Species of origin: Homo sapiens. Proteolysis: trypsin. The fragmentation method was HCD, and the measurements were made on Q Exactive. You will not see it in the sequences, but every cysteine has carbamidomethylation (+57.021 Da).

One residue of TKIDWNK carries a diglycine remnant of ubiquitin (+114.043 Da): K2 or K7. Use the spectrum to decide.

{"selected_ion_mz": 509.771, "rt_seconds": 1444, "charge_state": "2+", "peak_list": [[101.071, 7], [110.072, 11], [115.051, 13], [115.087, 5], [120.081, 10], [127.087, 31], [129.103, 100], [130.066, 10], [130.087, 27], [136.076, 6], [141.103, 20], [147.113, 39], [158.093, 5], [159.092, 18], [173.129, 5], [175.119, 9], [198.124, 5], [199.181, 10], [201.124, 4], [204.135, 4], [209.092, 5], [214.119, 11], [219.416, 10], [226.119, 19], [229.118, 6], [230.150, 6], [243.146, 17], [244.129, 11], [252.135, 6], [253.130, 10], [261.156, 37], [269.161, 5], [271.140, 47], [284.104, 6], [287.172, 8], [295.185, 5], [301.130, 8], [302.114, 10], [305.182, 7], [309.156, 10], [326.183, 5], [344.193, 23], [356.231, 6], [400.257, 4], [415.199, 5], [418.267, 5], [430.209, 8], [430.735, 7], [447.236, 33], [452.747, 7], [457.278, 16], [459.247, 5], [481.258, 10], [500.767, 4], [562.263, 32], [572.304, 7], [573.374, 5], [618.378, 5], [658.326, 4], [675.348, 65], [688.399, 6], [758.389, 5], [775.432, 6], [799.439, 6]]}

The site turns out to be K2: TK[+114.0429]IDWNK. Looking at y1 at 147.113, y3 at 447.236 and y5 at 675.348, the match is with K2, not with K7.

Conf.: 0.99
Assignments: y1 = 147.113 | y2 = 261.156 | y3 = 447.236 | y4 = 562.263 | y5 = 675.348 | y6^2+ = 459.247 | b2 = 344.193 | b3 = 457.278 | b4 = 572.304 | b5 = 758.389 | y1-H2O = 129.103 | y1-NH3 = 130.087 | y2-H2O = 243.146 | y2-NH3 = 244.129 | y3-NH3 = 430.209 | y5-NH3 = 658.326 | b2-H2O = 326.183 | precursor-H2O^2+ = 500.767 | int IDW = 415.199 | immonium W = 159.092